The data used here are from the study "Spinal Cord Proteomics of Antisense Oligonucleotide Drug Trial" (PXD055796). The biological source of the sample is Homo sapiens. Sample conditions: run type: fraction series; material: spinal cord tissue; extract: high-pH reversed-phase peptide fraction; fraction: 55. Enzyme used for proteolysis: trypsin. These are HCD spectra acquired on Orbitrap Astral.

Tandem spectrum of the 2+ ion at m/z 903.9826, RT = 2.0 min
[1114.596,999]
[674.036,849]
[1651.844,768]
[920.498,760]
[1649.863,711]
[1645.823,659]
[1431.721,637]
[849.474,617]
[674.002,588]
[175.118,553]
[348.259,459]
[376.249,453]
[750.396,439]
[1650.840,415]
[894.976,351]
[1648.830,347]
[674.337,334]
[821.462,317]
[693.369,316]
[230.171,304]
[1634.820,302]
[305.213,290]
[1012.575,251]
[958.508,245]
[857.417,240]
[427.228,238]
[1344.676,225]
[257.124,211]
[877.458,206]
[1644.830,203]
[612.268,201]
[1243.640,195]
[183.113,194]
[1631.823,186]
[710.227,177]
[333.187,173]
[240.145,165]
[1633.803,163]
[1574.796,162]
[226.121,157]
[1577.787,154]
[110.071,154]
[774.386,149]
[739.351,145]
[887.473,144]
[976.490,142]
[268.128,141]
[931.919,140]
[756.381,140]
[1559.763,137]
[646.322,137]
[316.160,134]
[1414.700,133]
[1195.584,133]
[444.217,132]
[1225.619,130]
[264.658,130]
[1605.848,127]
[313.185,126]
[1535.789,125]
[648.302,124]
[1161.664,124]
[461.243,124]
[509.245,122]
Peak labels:
175.118,y_1
257.124,int. QQ
305.213,intact tag
313.185,int. AIQ
316.160,y_3-NH3
333.187,y_3
348.259,a_1
376.249,b_1
427.228,int. IQGQ
444.217,y_4-NH3
461.243,y_4
646.322,y_6
693.369,b_4
750.396,b_5
756.381,y_7-H2O
774.386,y_7
849.474,b_6
887.473,y_8
894.976,p-H2O²⁺
920.498,b_7
958.508,y_9
1114.596,y_11
1225.619,y_12-H2O
1243.640,y_12
1344.676,y_13
1414.700,y_14-NH3
1431.721,y_14
Best candidate: [+304.2071]-ASTEGVAIQGQQGTR
Match confidence: confident
Mods: a TMTpro tag on the N-terminus
Chemical formula: C68[13C]7H128N22[15N]2O27
Intensity explained: 46%
Bonds covered: 12 of 14
Organism: Homo sapiens
Measured neutral mass: 1805.951 Da